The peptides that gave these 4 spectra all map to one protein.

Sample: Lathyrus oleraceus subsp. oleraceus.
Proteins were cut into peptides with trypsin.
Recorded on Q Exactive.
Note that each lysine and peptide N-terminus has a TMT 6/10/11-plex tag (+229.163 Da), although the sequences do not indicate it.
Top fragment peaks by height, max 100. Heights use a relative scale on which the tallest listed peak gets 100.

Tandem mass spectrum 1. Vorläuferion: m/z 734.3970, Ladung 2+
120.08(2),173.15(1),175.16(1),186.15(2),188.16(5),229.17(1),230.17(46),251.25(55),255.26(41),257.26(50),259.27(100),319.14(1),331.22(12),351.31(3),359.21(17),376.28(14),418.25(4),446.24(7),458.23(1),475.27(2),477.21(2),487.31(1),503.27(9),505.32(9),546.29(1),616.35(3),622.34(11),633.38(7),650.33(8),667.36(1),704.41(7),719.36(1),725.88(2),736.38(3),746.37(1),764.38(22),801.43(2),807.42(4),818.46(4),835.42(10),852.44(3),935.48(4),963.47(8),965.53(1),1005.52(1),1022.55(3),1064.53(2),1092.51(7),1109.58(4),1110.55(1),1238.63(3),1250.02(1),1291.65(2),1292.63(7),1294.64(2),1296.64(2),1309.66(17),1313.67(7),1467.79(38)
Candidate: ESGFNAQEK
Estimated confidence: 99%
Explained peaks: 120.08 is imm(F) | 230.17 is intact tag | 319.14 is int. GFN | 331.22 is a1 | 359.21 is b1 | 376.28 is y1 | 418.25 is a2 | 446.24 is b2 | 475.27 is a3 | 487.31 is y2-H2O | 503.27 is b3 | 505.32 is y2 | 546.29 is y8-H2O++ | 616.35 is y3-NH3 | 622.34 is a4 | 633.38 is y3 | 650.33 is b4 | 704.41 is y4 | 725.88 is prec-NH3++ | 736.38 is a5 | 746.37 is b5-H2O | 764.38 is b5 | 801.43 is y5-NH3 | 807.42 is a6 | 818.46 is y5 | 835.42 is b6 | 935.48 is a7 | 963.47 is b7 | 965.53 is y6 | 1005.52 is y7-NH3 | 1022.55 is y7 | 1064.53 is a8 | 1092.51 is b8 | 1109.58 is y8 | 1467.79 is prec

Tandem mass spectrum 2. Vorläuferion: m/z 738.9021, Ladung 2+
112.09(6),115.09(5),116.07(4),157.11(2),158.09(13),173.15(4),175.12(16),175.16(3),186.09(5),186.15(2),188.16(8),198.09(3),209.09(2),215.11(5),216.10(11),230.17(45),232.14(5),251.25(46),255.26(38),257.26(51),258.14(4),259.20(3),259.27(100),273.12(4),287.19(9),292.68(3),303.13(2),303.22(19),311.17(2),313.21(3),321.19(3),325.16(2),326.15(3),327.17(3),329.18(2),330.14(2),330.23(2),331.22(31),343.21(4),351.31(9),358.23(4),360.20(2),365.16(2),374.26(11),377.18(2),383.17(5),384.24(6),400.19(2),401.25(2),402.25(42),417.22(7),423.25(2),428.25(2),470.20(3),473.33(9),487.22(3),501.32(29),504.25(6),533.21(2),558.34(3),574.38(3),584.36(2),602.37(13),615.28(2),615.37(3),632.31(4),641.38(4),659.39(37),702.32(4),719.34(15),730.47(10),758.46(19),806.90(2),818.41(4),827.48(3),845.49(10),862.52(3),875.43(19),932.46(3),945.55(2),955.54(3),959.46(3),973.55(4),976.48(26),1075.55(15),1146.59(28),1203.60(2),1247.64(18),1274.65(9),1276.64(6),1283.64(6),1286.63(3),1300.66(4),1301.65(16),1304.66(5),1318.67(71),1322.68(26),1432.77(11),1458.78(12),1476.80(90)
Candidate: TAVTGVSQSGQGR
Estimated confidence: 99%
Explained peaks: 112.09 is imm(R-NH3) | 157.11 is y1-H2O | 158.09 is y1-NH3 | 175.12 is y1 | 215.11 is y2-NH3 | 230.17 is intact tag | 232.14 is y2 | 258.14 is int. VTG | 273.12 is int. QSG | 303.13 is int. SQS | 303.22 is a1 | 329.18 is int. AVTG | 330.14 is int. SGQG | 331.22 is b1 | 360.20 is y3 | 374.26 is a2 | 384.24 is b2-H2O | 400.19 is y4-NH3 | 402.25 is b2 | 417.22 is y4 | 473.33 is a3 | 487.22 is y5-NH3 | 501.32 is b3 | 504.25 is y5 | 574.38 is a4 | 584.36 is b4-H2O | 602.37 is b4 | 615.28 is y6-NH3 | 632.31 is y6 | 641.38 is b5-H2O | 659.39 is b5 | 702.32 is y7-NH3 | 719.34 is y7 | 730.47 is a6 | 758.46 is b6 | 818.41 is y8 | 827.48 is b7-H2O | 845.49 is b7 | 875.43 is y9 | 945.55 is a8 | 955.54 is b8-H2O | 959.46 is y10-NH3 | 973.55 is b8 | 976.48 is y10 | 1075.55 is y11 | 1146.59 is y12 | 1476.80 is prec

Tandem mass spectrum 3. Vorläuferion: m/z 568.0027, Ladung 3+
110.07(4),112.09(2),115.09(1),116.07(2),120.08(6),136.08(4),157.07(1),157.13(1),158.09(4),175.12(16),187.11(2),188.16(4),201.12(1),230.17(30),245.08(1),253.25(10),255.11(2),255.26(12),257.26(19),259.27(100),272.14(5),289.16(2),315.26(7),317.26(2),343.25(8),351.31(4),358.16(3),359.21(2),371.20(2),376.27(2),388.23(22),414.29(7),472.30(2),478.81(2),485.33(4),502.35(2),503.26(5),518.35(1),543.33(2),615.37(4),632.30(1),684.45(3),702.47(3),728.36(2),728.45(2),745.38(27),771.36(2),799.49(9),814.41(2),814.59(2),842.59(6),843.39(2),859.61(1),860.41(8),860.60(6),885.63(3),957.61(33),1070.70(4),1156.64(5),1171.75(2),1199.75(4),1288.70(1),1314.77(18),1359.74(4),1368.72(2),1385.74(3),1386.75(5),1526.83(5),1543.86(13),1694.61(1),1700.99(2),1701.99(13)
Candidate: LAAKDLEDVNR
Estimated confidence: 99%
Explained peaks: 112.09 is imm(R-NH3) | 158.09 is y1-NH3 | 175.12 is y1 | 230.17 is intact tag | 272.14 is y2-NH3 | 289.16 is y2 | 315.26 is a1 | 343.25 is b1 | 358.16 is int. DLE | 371.20 is y3-NH3 | 388.23 is y3 | 414.29 is b2 | 485.33 is b3 | 503.26 is y4 | 615.37 is int. AAKD | 632.30 is y5 | 728.36 is y6-NH3 | 745.38 is y6 | 814.59 is a4 | 842.59 is b4 | 843.39 is y7-NH3 | 860.41 is y7 | 957.61 is b5 | 1070.70 is b6 | 1171.75 is a7 | 1199.75 is b7 | 1288.70 is y9 | 1314.77 is b8 | 1359.74 is y10 | 1701.99 is prec

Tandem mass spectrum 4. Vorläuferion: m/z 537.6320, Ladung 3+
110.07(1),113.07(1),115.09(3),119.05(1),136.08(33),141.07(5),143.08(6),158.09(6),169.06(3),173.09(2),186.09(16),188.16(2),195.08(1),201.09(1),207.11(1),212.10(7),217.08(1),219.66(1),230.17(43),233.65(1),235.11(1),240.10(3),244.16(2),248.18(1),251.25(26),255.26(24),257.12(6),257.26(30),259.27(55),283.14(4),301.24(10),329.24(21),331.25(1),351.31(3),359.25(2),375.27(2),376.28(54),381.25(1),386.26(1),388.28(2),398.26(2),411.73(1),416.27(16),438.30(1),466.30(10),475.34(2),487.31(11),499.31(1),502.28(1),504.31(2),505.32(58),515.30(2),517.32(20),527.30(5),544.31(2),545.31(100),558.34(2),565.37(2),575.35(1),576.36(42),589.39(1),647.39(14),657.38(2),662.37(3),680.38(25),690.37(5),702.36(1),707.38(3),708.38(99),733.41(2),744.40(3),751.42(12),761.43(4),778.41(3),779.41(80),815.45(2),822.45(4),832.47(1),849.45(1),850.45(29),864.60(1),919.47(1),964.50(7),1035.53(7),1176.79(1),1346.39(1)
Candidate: VSEYAANAAEK
Estimated confidence: 99%
Explained peaks: 115.09 is int. AA-CO | 136.08 is imm(Y) | 143.08 is int. AA | 158.09 is int. AN-CO | 173.09 is int. AE-CO | 186.09 is int. AN | 201.09 is int. AE | 207.11 is int. YA-CO | 217.08 is int. SE | 230.17 is intact tag | 235.11 is int. YA | 244.16 is y2-H2O++ | 257.12 is int. AAN | 301.24 is a1 | 329.24 is b1 | 359.25 is y1-NH3 | 376.28 is y1 | 388.28 is a2 | 398.26 is b2-H2O | 416.27 is b2 | 487.31 is y2-H2O | 505.32 is y2 | 517.32 is a3 | 527.30 is b3-H2O | 545.31 is b3 | 558.34 is y3-H2O | 576.36 is y3 | 647.39 is y4 | 680.38 is a4 | 690.37 is b4-H2O | 708.38 is b4 | 744.40 is y5-NH3 | 751.42 is a5 | 761.43 is y5 | 779.41 is b5 | 815.45 is y6-NH3 | 822.45 is a6 | 832.47 is y6 | 850.45 is b6 | 964.50 is b7 | 1035.53 is b8

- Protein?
  Late embryogenesis abundant protein ECP63-like domain-containing protein (KIW84_031478, A0A9D4XRX4, Pisum sativum).

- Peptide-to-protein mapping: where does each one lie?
  LAAKDLEDVNR (55-65), ESGFNAQEK (68-76), VSEYAANAAEK (209-219), TAVTGVSQSGQGR (398-410).

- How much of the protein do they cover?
  10%, that is 44 of 426 residues.